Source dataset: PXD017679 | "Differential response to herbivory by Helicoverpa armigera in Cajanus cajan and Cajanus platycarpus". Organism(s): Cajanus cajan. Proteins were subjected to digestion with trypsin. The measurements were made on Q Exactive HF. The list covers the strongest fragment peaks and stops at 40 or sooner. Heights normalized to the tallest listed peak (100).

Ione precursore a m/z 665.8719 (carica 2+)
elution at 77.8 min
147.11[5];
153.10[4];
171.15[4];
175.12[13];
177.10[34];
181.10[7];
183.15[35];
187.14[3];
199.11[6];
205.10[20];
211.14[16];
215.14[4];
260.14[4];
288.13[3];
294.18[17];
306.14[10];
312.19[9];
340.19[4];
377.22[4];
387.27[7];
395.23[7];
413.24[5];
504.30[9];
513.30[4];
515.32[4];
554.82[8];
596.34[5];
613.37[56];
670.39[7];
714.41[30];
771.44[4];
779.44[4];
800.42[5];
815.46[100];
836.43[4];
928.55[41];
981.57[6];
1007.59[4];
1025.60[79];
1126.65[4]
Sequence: GFTPLTTPEIVR (99%)
Formula: C61H99N15O18 | Monoisotopic mass: 1329.7293 Da | Intensity explained: 90% | Protein: serine--tRNA ligase (KK1_038096, A0A151RDU9) | Position in protein: 150-161 | Observed mass: 1329.729 Da | Stretches of unproven order: G1-F2, P8-E9, I10-V11
Fragment matches:
147.11[5] = unknown;
153.10[4] = unknown;
171.15[4] = unknown;
175.12[13] = y1;
177.10[34] = a2;
181.10[7] = int TP-H2O;
183.15[35] = int PL-CO;
187.14[3] = int LT-CO;
199.11[6] = int TP;
205.10[20] = b2;
211.14[16] = int PL;
215.14[4] = int LT;
260.14[4] = unknown;
288.13[3] = b3-H2O;
294.18[17] = int TPL-H2O;
306.14[10] = b3;
312.19[9] = int TPL;
340.19[4] = int PEI;
377.22[4] = unknown;
387.27[7] = y3;
395.23[7] = unknown;
413.24[5] = int TPLT;
504.30[9] = y9-H2O²⁺;
513.30[4] = y9²⁺;
515.32[4] = unknown;
554.82[8] = y10-H2O²⁺;
596.34[5] = y5-NH3;
613.37[56] = y5;
670.39[7] = unknown;
714.41[30] = y6;
771.44[4] = unknown;
779.44[4] = unknown;
800.42[5] = unknown;
815.46[100] = y7;
836.43[4] = unknown;
928.55[41] = y8;
981.57[6] = unknown;
1007.59[4] = y9-H2O;
1025.60[79] = y9;
1126.65[4] = y10